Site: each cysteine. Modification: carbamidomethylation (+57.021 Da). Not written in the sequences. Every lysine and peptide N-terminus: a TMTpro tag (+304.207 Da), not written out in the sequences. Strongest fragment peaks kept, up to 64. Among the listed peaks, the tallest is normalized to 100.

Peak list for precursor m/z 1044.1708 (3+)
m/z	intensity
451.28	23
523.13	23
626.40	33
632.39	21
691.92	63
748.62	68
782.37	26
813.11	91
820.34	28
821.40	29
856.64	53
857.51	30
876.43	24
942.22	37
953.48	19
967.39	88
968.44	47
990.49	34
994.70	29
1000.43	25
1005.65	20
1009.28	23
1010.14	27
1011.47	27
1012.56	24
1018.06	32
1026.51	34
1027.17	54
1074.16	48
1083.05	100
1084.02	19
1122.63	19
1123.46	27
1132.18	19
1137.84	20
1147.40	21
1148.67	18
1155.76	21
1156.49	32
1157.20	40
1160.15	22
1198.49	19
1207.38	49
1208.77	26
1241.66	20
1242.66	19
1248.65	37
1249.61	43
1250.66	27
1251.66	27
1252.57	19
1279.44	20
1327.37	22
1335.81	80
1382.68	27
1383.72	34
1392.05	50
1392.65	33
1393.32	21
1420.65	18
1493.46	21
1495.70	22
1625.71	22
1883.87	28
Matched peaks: y6 (632.39), y8 (820.34), y9 (967.39), y12 (1248.65), b7 (1122.63), b8 (1251.66), b9 (1382.68), b9++ (691.92), b10 (1495.70), b11++ (813.11), b12++ (856.64), b14++ (942.22), b15++ (990.49), b18++ (1156.49), b23++ (1392.05), y9 M+1 (968.44), b8 M+1 (1252.57)
Peptide: TTDEELEEMLESGNPAIFTSGIIDSQ
P(correct): 0.90
Other candidates: none in contention
Mods: only the fixed ones
Elemental formula: C127[13C]7H213N29[15N]2O52S
Mass error: +1.1 ppm
Share of listed intensity explained: 33%
Bonds covered: 12 of 25
From protein: Syntaxin-3 (STX3, Q13277)
Residues: 160-185
Observed mass: 3129.491 Da
Cleavage: one end was not made by the enzyme
Residues whose order the peaks leave open: T1-E7, G13-N14, A16-I17, T19-S20, G21-I23, D24-Q26

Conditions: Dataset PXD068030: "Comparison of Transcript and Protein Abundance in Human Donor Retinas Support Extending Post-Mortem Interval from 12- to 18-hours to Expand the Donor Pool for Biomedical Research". The specimen is from Homo sapiens. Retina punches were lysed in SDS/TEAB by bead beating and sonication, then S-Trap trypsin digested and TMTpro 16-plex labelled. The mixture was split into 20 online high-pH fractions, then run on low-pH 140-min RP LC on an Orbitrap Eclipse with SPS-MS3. The sample: material: retina (macular punch inferior to fovea); mixed in multiplex: post-mortem interval 12 h and 18 h, 7 donors; fraction: high pH fraction 21% acetonitrile. Enzymatic digestion was performed using trypsin. Acquired on Orbitrap Eclipse with CID. Low-resolution MS/MS; allow 0.5 m/z on fragment masses.